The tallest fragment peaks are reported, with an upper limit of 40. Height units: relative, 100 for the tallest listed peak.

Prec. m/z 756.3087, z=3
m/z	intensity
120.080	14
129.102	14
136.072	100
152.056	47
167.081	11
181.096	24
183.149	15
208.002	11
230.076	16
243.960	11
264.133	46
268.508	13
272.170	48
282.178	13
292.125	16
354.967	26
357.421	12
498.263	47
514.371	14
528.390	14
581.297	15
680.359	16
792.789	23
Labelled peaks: no ion series assigned
Peptide matches: unidentified

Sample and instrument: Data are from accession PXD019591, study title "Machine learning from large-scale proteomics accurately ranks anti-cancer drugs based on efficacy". The material is from Homo sapiens. Proteins were subjected to digestion with trypsin. The peptides were measured on Q Exactive Plus.